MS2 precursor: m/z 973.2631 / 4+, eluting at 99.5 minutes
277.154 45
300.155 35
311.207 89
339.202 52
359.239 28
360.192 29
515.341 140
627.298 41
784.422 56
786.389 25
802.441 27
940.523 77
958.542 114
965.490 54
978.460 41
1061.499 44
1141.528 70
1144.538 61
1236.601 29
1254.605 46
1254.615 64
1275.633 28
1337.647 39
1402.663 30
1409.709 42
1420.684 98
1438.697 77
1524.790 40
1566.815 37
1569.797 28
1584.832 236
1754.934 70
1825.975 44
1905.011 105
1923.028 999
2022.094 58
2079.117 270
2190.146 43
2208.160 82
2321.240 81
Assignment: YLTAGESHGPQLTTILEGVPAGLPLTAEDINTDLARR
How sure: highly likely, 90%
Modified residues: none | Backbone bonds with an ion: 13 of 36 | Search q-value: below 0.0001 | Protein match: Chorismate synthase (aroC, A0A0B6AI76) | Organism: Priestia megaterium | Observed mass: 3889.023 Da | Order taken from the database: Y1-L2, T3-Q11, T13-I15, G22-L23, P24-D29, I30-D33, L34-R37
Matched peaks: 1923.028 -> y18, 2079.117 -> y20, 1584.832 -> y14, 515.341 -> y4, 958.542 -> y8, 1905.011 -> y18-H2O, 2208.160 -> y21, 2321.240 -> y22, 1438.697 -> b14-H2O, 940.523 -> y8-H2O, 1754.934 -> y16, 1141.528 -> b11, 1254.615 -> b12, 2022.094 -> y19, 339.202 -> int PQL, 277.154 -> b2, 1825.975 -> y17, 2190.146 -> y21-H2O, 627.298 -> int PLTAED, 1337.647 -> b13-H2O, 1566.815 -> y14-H2O, 300.155 -> int LEG, 360.192 -> b3-H2O, 1236.601 -> b12-H2O, 1569.797 -> b15

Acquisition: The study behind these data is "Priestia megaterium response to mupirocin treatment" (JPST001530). Species sampled: Priestia megaterium NBRC 15308 = ATCC 14581. Protease: trypsin. What were the spectra measured on? Q Exactive.